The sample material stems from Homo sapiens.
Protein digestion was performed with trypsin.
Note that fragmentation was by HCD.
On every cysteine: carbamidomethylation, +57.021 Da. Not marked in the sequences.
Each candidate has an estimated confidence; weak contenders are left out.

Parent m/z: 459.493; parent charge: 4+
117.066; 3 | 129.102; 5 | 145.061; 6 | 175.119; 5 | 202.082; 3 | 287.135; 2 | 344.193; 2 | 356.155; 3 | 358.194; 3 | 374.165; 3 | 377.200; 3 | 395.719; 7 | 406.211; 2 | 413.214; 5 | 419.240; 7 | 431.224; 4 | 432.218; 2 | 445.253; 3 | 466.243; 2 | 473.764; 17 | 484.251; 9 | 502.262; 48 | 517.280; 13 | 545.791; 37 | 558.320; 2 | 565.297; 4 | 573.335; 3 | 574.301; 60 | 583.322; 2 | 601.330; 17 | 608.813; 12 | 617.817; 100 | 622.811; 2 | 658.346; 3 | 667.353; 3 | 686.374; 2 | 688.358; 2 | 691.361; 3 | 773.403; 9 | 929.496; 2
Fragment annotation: {"175.119": "y1", "419.240": "y3", "395.719": "y6++", "445.253": "y7++", "473.764": "y8++", "517.280": "y9++", "545.791": "y10++", "574.301": "y11++", "617.817": "y12++", "667.353": "y13++", "344.193": "b4", "431.224": "b5", "502.262": "b6", "601.330": "b7", "688.358": "b8", "558.320": "y4-NH3", "686.374": "y5-NH3", "773.403": "y6-NH3", "929.496": "y8-NH3", "565.297": "y11-H2O++", "608.813": "y12-H2O++", "658.346": "y13-H2O++", "413.214": "b5-H2O", "484.251": "b6-H2O", "583.322": "b7-H2O", "573.335": "a7", "117.066": "internal SG-CO", "145.061": "internal SG", "202.082": "internal SGG", "287.135": "internal GASA"}
Sequence: KSGASAVSGGSGVSQRPFR (high)
Modifications: none
Chemical formula: C76H127N27O26
Cleavages seen: 12 of 18
From protein: RNA polymerase II elongation factor ELL (ELL, P55199)
Species: Homo sapiens
Order not shown by the fragments: K1-A4, S14-R16, P17-F18